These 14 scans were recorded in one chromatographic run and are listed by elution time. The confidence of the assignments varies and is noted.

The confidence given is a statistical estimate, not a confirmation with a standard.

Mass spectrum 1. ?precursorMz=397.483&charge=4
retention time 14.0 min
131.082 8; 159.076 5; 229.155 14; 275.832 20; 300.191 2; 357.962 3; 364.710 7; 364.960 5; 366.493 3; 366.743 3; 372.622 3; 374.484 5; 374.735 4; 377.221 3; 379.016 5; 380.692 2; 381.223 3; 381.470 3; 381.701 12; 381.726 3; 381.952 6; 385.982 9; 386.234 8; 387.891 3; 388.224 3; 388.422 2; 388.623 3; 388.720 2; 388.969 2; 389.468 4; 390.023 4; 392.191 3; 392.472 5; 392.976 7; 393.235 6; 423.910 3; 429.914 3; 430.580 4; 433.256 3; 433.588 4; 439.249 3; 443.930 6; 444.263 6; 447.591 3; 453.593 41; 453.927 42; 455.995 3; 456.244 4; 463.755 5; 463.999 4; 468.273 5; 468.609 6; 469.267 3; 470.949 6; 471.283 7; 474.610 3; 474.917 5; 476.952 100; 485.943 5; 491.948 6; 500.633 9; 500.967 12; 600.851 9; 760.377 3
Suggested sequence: SAVRPAKSAGPKHAPL, probability 75%
Peak assignments: a2 (131.082), b2 (159.076), y2 (229.155), y3 (300.191), parent-H2O^4+ (392.976), b13^3+ (429.914), y9^2+ (439.249), y13^3+ (443.930), y13^3+ isotope (444.263), b14^3+ (453.593), b14^3+ isotope (453.927), y14^3+ (476.952), b15^3+ (485.943), y15^3+ (500.633), y15^3+ isotope (500.967)

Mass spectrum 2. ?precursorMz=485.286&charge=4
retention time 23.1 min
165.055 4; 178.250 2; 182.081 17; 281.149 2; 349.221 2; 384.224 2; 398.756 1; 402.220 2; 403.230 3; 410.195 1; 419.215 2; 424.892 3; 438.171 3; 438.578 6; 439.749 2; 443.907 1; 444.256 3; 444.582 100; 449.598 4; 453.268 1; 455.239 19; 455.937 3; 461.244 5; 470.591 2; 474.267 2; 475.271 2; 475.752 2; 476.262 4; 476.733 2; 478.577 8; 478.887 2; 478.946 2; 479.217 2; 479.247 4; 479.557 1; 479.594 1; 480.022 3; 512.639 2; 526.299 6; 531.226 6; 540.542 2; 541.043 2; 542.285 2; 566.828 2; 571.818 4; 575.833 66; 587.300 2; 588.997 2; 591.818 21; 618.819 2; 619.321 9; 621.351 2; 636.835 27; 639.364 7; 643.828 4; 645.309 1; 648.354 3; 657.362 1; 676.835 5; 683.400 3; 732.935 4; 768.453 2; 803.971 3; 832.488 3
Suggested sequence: ARLKEVVGVRAADVAAGKQ, probability 90%
Backbone bonds with an ion: 7 of 18
Peak assignments: b6^2+ (349.221), b7^2+ (398.756), y4 (403.230), b13^3+ (455.937), y5 (474.267), b15^3+ (512.639), y12^2+ (571.818), y13^2+ (621.351), b13^2+ (683.400), b14^2+ (732.935), b15^2+ (768.453), b16^2+ (803.971), b17^2+ (832.488)

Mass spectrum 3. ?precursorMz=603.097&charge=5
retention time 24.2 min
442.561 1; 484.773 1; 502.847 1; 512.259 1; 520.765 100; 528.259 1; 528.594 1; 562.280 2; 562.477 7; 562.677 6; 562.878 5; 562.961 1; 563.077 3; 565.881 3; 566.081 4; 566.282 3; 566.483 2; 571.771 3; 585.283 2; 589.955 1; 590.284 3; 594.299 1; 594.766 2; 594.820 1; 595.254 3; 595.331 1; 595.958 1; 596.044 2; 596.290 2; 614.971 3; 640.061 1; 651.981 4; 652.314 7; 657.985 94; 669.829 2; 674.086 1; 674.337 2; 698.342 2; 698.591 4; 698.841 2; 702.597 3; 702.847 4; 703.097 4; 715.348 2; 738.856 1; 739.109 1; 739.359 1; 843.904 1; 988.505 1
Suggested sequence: RVAERAAGGGDERQEGGGGRRGAEELANW, probability 60%
Peak assignments: b13^3+ (442.561), b11-NH3^2+ (512.259), b11^2+ (520.765), b15^3+ (528.259), b15^3+ isotope (528.594), b17^3+ (566.282), b12^2+ (585.283), b5-NH3 (595.331), y17^3+ (614.971), y18^3+ (657.985), y14^2+ (715.348), y16^2+ (843.904)

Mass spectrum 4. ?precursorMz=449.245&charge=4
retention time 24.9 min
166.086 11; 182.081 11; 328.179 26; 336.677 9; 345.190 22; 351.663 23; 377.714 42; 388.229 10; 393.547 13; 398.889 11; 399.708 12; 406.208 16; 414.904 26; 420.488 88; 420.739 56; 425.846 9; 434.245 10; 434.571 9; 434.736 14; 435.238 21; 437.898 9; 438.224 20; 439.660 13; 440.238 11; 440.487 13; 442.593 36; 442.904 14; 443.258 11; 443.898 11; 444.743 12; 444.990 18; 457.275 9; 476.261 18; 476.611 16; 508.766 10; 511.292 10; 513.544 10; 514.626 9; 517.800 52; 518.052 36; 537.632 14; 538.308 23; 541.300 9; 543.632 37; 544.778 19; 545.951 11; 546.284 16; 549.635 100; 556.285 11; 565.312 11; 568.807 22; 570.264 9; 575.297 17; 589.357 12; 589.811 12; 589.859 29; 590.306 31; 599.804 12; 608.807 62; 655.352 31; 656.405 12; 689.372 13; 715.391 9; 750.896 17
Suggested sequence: DARKEC(cam)KKLLEEKF, probability 30%
Peak assignments: y1 (166.086), y9^3+ (398.889), b10^3+ (414.904), y13^4+ (420.488), y13^4+ isotope (420.739), parent-H2O^4+ (444.743), parent-NH3^4+ (444.990), b8^2+ (508.766), b13^3+ (543.632), b9^2+ (565.312), b12^2+ (750.896)

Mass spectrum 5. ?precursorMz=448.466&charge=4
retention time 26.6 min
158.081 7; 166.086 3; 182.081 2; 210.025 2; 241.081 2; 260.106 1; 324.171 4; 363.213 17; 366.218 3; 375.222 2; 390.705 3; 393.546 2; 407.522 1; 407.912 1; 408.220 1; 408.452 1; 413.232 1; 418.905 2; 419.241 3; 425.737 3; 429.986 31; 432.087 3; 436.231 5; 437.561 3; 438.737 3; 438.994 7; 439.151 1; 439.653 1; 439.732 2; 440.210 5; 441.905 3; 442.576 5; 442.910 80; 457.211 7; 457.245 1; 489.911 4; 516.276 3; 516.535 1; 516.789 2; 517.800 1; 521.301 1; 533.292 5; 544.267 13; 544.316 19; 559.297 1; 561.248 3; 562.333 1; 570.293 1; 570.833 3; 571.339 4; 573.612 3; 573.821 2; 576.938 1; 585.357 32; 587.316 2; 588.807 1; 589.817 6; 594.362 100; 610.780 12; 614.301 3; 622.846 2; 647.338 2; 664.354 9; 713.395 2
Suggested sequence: RDYQDEKADVIM(ox)KY at M+1, probability 55%
Peak assignments: y1 (182.081), b10^3+ (407.522), y3 (457.211), b9^2+ (561.248), y4 (570.293), b10^2+ (610.780), y10^2+ (614.301)

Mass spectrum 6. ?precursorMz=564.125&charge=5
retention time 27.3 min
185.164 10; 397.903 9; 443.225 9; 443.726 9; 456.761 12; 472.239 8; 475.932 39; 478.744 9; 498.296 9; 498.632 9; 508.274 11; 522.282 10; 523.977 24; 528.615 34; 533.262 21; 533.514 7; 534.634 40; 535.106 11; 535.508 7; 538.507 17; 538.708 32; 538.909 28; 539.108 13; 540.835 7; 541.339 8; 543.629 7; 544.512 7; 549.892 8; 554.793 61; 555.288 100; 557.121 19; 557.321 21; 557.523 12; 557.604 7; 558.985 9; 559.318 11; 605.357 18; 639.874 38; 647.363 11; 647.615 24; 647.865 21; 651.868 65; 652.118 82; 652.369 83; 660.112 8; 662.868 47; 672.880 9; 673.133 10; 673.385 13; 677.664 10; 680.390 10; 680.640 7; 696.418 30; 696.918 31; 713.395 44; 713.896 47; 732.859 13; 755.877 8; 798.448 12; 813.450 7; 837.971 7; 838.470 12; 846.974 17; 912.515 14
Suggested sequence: VIVKKGEQELPGLTDEEKPRIRGPK, probability 90%
Backbone bonds with an ion: 7 of 24
Peak assignments: a2 (185.164), internal KGEQ (443.225), y12^3+ (475.932), b14^3+ (498.296), b14^3+ isotope (498.632), y9^2+ (540.835), y9^2+ isotope (541.339), y10^2+ (605.357), b12^2+ (639.874), y11^2+ (662.868), b13^2+ (696.418), b13^2+ isotope (696.918), y12^2+ (713.395), y12^2+ isotope (713.896), y14^2+ (798.448), y15-H2O^2+ (837.971), y15-H2O^2+ isotope (838.470), y15^2+ (846.974)

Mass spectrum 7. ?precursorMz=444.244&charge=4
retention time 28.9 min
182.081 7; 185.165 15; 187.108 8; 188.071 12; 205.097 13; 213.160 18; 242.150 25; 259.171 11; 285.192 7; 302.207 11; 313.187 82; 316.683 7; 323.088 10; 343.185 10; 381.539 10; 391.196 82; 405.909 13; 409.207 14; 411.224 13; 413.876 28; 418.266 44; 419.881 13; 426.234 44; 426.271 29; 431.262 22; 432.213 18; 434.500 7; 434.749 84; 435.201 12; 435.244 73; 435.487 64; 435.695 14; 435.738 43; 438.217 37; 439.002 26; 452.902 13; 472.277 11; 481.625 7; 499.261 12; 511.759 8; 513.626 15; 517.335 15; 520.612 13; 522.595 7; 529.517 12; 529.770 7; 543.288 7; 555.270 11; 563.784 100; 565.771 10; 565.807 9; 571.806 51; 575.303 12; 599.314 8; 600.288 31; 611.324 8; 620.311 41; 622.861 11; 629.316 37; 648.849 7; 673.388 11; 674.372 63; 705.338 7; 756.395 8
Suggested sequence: KMISPSNREVDVGKTL, probability 65%
Peak assignments: y5^2+ (259.171), y6^2+ (316.683), b10^3+ (381.539), y4 (418.266), b11^3+ (419.881), b12^3+ (452.902), y5 (517.335), y10^2+ (565.807), b10^2+ (571.806), b11-H2O^2+ (620.311), b11^2+ (629.316), y12-H2O^2+ (648.849)

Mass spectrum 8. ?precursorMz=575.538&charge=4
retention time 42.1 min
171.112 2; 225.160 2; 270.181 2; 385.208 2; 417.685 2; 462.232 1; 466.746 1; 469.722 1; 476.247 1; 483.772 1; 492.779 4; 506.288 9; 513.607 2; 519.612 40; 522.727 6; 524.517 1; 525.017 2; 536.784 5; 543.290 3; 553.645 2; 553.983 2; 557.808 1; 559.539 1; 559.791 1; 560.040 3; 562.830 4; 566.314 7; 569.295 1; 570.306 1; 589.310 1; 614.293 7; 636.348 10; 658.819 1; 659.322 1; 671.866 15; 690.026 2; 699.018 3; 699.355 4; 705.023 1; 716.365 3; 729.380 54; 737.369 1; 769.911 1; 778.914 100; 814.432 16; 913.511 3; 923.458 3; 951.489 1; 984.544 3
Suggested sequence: AC(cam)KRPAAEVEDAKTM(ox)IAVHW, probability 45%
Peak assignments: y9^2+ (536.784), parent-CH4SO^4+ (559.539), parent-CH4SO^4+ isotope (559.791), parent-CH4SO^4+ 2nd isotope (560.040), b11^2+ (614.293), y11^2+ (658.819), y11^2+ isotope (659.322), y18^3+ (690.026), b19^3+ (699.018), b19^3+ isotope (699.355)

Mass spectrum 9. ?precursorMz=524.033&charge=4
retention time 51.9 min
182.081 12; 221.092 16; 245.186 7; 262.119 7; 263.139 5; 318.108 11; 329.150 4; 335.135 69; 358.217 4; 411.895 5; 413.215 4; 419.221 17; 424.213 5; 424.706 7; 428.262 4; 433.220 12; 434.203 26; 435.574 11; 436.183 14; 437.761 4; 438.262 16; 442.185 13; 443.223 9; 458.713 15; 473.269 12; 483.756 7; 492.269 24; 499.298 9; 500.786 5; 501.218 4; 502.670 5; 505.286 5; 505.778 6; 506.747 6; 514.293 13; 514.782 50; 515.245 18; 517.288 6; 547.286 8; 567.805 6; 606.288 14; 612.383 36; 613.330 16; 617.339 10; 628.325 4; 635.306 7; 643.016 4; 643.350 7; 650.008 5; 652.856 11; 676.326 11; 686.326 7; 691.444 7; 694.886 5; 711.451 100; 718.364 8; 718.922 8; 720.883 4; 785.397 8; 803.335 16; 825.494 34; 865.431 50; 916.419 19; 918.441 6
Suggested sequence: unassigned

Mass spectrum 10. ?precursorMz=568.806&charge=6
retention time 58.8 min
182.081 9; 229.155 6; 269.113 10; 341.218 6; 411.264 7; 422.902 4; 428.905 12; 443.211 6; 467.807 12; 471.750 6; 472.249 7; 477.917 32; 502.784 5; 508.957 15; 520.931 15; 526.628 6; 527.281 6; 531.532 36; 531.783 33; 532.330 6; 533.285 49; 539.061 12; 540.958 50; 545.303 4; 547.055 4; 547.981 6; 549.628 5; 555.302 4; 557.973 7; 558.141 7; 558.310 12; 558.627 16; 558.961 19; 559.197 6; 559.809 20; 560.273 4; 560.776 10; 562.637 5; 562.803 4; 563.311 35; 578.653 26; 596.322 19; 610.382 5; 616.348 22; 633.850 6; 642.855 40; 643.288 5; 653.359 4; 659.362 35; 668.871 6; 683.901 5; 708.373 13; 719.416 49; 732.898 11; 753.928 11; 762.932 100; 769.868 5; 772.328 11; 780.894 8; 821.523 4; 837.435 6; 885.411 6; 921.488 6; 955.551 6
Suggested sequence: unknown

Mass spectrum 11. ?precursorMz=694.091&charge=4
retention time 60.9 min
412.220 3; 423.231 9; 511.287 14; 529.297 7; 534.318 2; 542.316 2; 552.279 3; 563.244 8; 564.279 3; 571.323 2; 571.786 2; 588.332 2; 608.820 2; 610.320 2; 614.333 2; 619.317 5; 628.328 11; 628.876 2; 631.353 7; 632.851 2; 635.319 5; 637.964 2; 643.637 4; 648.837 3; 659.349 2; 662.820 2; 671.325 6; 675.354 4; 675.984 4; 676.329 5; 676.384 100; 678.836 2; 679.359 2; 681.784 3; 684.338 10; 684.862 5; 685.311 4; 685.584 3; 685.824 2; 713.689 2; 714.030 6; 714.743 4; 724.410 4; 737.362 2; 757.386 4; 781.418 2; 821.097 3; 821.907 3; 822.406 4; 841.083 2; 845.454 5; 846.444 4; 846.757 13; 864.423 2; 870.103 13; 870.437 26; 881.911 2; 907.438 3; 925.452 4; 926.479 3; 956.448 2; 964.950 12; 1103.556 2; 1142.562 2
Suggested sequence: NDKQASASEIREALEGNDPLAKQAAM(ox), probability 90%
Backbone bonds with an ion: 8 of 25
Peak assignments: y8^2+ (423.231), y5 (564.279), y6-CH4SO (571.323), y6 (635.319), b18^3+ (643.637), b19^3+ (675.984), b20^3+ (713.689), b20^3+ isotope (714.030), b21^3+ (737.362), b14^2+ (757.386), b15^2+ (821.907), b15^2+ isotope (822.406), y8 (845.454), b25^3+ (870.103), b25^3+ isotope (870.437), b17^2+ (907.438), b18^2+ (964.950)

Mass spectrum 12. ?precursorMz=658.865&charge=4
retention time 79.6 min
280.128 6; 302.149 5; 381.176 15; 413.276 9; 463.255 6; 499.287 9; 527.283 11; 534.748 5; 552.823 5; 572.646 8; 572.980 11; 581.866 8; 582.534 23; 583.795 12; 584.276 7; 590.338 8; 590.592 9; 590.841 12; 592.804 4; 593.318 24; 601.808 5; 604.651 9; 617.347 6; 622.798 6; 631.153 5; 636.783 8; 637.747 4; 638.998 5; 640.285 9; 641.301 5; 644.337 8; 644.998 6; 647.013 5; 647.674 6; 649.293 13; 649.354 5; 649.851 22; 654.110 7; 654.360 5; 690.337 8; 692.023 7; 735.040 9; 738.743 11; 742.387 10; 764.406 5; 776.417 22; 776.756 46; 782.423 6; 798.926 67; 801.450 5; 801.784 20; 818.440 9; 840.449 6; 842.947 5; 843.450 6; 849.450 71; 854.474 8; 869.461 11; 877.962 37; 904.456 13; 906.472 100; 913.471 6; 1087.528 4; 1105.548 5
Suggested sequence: SADERKLVEELKELQSKTKVGPF at M+1, probability 45%
Peak assignments: b5^2+ (280.128), y3-H2O (302.149), y10^2+ (552.823), y20^4+ (590.338), y20^4+ isotope (590.592), y20^4+ 2nd isotope (590.841), y11^2+ (617.347), parent-H2O^4+ (654.110), parent-NH3^4+ (654.360), b13^2+ (764.406), b7-H2O (782.423)

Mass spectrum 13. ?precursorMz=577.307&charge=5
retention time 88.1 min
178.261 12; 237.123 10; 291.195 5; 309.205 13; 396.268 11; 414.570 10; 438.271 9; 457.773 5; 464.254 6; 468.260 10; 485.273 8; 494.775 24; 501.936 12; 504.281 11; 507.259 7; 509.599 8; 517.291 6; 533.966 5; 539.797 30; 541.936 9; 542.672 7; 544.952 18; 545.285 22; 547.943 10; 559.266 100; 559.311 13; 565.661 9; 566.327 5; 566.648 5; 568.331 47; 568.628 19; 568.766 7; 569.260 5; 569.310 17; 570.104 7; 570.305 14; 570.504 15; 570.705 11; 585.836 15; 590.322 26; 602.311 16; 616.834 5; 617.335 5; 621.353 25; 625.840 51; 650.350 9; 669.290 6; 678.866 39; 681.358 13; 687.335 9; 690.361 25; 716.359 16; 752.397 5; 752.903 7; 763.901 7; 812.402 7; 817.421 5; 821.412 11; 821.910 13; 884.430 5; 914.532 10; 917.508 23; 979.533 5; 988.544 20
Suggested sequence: HGLPPGVKAAELADFEATGVEDVIKRY, probability 90%
Backbone bonds with an ion: 7 of 26
Peak assignments: b13^3+ (414.570), b15^3+ (501.936), y13^3+ (509.599), y9^2+ (539.797), b16^3+ (544.952), b16^3+ isotope (545.285), y14^3+ (547.943), b17^3+ (568.628), b12^2+ (585.836), y10^2+ (590.322), b18^3+ (602.311), y11-H2O^2+ (616.834), y11-H2O^2+ isotope (617.335), b13^2+ (621.353), y11^2+ (625.840), b14^2+ (678.866), y12-H2O^2+ (681.358), y12^2+ (690.361), b15^2+ (752.397), b15^2+ isotope (752.903), y13^2+ (763.901), y14-H2O^2+ (812.402), y14^2+ (821.412), y14^2+ isotope (821.910)

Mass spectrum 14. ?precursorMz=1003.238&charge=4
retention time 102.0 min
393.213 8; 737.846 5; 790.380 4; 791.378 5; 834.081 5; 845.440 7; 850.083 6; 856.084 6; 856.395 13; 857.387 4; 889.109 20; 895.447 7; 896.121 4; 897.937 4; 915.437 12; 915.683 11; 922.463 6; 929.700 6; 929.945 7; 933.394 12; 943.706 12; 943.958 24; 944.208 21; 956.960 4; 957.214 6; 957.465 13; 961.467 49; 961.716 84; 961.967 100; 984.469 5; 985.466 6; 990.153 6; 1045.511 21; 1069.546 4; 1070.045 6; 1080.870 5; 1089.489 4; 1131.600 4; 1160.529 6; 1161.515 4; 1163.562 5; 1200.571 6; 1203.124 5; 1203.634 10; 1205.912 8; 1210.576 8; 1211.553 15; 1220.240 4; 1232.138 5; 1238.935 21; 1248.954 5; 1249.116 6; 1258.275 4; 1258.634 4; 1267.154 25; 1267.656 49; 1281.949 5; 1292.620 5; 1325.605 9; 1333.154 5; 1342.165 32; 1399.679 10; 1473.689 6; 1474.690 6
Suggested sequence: ALPGGFVDAGEGLDVAAARELQEETSVDPASVSM(ox)TQVGAF at M+2, probability 60%
Peak assignments: y4 (393.213), y8 (856.395), b22^2+ (1069.546), b22^2+ isotope (1070.045), y12 (1210.576), b25^2+ (1249.116), b26^2+ (1292.620), y13 (1325.605), b27-H2O^2+ (1333.154), b27^2+ (1342.165), b28^2+ (1399.679)

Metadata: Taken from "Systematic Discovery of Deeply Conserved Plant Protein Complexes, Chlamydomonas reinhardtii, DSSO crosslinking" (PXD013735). Biological source: Chlamydomonas reinhardtii. Co-fractionation and crosslinking mass spectrometry to discover conserved protein complexes in Chlamydomonas reinhardtii. A native cell extract was separated by size exclusion chromatography. Each fraction was crosslinked with DSSO and digested with trypsin or chymotrypsin, and each digest was run twice. Recorded for this sample: run type: fraction series; strain: UTEX 90; material: whole-cell native extract; treatment: DSSO crosslinking (0.5 mM, 1 hour); extract: size exclusion chromatography fraction of native extract; fraction: SEC fraction 14. Proteins were subjected to digestion with chymotrypsin. MS2 spectra: CID, acquired on Orbitrap Fusion Lumos.